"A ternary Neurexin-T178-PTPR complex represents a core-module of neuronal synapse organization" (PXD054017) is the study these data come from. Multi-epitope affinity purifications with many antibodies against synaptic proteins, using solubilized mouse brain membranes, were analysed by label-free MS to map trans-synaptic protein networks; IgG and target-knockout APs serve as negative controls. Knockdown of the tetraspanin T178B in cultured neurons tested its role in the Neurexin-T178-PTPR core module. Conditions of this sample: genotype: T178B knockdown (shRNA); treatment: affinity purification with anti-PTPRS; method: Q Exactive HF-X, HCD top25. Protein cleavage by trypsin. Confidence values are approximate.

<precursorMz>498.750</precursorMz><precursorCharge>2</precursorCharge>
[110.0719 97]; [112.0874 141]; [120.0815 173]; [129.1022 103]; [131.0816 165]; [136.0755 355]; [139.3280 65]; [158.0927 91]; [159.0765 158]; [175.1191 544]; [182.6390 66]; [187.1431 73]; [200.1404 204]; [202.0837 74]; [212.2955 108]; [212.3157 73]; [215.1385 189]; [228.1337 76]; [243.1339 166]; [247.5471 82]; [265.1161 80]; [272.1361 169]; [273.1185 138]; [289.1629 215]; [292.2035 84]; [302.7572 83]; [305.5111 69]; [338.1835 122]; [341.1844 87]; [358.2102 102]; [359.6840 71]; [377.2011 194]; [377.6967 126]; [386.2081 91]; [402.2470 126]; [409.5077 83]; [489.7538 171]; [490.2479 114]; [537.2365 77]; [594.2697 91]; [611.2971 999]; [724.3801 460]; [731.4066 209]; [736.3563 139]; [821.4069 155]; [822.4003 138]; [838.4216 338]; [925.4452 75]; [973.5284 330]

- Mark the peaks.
  175.12 y1, 338.18 y2, 611.30 y4, 724.38 y5, 838.42 y6, 925.45 y7, 159.08 b2, 273.12 b3, 386.21 b4, 158.09 y1-NH3, 594.27 y4-NH3, 821.41 y6-NH3, 131.08 a2, 358.21 a4, 489.75 p-H2O++, 200.14 int. NL-CO, 202.08 int. SN, 228.13 int. NL, 112.09 R-NH3 immonium, 136.08 Y immonium

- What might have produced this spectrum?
  ASNLLC(cam)YR
Estimated probability: 99%

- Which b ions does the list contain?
  b2, b3 and b4.